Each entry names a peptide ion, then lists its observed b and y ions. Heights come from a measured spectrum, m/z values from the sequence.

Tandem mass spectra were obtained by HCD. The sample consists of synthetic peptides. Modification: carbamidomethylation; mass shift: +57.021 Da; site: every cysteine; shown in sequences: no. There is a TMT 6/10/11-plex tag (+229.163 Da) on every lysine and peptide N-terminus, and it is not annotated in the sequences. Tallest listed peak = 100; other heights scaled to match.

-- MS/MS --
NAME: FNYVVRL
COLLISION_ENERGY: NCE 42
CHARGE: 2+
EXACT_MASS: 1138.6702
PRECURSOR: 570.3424
|m/z|intensity|label|
|---:|---:|---:|
|132.102|3|y1|
|288.203|8|y2|
|377.239|18|b1|
|387.271|7|y3|
|486.340|4|y4|
|491.282|73|b2|
|504.795|5|b6^2|
|649.403|7|y5|
|654.345|100|b3|
|753.413|56|b4|
|763.446|12|y6|
|852.482|19|b5|

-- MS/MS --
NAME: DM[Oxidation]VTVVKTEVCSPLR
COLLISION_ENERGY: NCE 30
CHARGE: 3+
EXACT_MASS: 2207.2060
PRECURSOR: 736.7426
|m/z|intensity|label|
|---:|---:|---:|
|175.119|100|y1|
|345.197|75|b1|
|624.375|25|b7^2|
|659.871|25|y9^2|
|709.405|75|y10^2|
|739.420|25|b9^2|
|758.940|50|y11^2|

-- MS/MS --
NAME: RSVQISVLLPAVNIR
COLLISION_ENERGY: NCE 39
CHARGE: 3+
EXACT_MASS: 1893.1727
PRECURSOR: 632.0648
|m/z|intensity|label|
|---:|---:|---:|
|175.119|18|y1|
|193.639|2|b1^2|
|237.155|2|b2^2|
|286.690|2|b3^2|
|288.203|3|y2|
|335.206|13|y6^2|
|350.719|23|b4^2|
|386.271|2|b1|
|402.246|4|y3|
|407.261|11|b5^2|
|450.777|65|b6^2|
|500.311|38|b7^2|
|501.314|12|y4|
|556.853|26|b8^2|
|572.352|20|y5|
|613.395|10|b9^2|
|669.404|100|y6|
|697.440|3|b11^2|
|700.430|10|b4|
|782.488|24|y7|
|813.514|3|b5|
|895.572|21|y8|
|900.546|19|b6|
|994.641|7|y9|
|999.615|18|b7|
|1081.673|9|y10|
|1112.699|12|b8|
|1194.757|2|y11|
|1225.783|3|b9|